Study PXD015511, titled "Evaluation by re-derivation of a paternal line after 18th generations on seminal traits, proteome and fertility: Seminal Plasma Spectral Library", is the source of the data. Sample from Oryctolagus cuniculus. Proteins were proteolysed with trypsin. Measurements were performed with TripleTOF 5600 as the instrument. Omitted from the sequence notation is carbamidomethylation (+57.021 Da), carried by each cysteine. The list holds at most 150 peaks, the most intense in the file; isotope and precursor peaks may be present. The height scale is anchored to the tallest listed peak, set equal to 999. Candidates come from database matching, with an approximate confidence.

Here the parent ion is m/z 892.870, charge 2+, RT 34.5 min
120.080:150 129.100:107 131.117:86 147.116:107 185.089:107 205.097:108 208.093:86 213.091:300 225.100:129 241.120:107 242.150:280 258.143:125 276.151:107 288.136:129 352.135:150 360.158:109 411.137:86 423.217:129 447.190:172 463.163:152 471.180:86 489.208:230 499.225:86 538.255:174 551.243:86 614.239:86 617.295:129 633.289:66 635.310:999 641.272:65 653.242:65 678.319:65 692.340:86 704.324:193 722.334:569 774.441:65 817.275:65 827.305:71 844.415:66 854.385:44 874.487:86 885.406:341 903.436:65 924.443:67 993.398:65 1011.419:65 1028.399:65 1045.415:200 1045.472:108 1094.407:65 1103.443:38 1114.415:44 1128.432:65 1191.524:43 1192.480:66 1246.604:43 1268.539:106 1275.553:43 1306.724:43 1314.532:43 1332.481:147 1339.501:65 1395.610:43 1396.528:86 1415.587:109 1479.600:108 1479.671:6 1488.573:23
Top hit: IQFGM(ox)M(ox)CYSPDFEK, probability 99%
Theoretical neutral mass: 1783.7256 Da
Share of listed intensity explained: 53%
Backbone bonds with an ion: 11 of 13
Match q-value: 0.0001
Protein's organism: Oryctolagus cuniculus
Observed mass: 1783.725 Da
Order taken from the database: I1-Q2, E13-K14
Identified fragments:
120.080 F immonium
205.097 int FG
242.150 b2
258.143 y2-H2O
276.151 y2
352.135 int FGM(ox)
360.158 int PDF
411.137 int CYS
423.217 y3
447.190 int SPDF
538.255 y4
617.295 y5-H2O
635.310 y5
704.324 y6-H2O
722.334 y6
885.406 y7
1028.399 y8-NH3
1045.415 y8
1192.480 y9
1339.501 y10
1396.528 y11
1479.600 y12-CH4SO